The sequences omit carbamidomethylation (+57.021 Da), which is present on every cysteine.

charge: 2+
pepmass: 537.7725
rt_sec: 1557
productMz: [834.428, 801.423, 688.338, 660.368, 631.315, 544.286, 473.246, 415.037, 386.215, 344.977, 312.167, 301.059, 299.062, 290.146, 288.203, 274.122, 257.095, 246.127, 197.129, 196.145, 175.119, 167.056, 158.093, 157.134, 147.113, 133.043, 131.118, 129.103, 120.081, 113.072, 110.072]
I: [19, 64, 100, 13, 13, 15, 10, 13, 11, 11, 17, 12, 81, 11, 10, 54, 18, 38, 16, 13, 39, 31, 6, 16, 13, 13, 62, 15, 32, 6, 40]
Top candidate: LCIGSASGPGR
Assignment confidence: 99%
Modified residues: only the fixed ones
Monoisotopic mass: 1073.5288 Da
Precursor mass error: +1.6 ppm
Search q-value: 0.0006
Measured neutral mass: 1073.530 Da
Termini: one end was not made by the enzyme
Order not fixed by the main ion series: L1-C2, G8-G10
Annotated peaks:
  688.338 y8+
  801.423 y9+
  274.122 b2+
  175.119 y1+
  246.127 a2+
  312.167 y3-NH3+
  544.286 y6+
  631.315 y7+
  133.043 Imm-C(cam)
  386.215 y4+
  473.246 y5+
  158.093 y1-NH3+

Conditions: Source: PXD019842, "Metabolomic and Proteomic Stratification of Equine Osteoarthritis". In terms of species, the sample is from Equus caballus. Sample conditions: material: synovial fluid; extract: native (no depletion). Enzyme: trypsin. Data were collected on Q Exactive.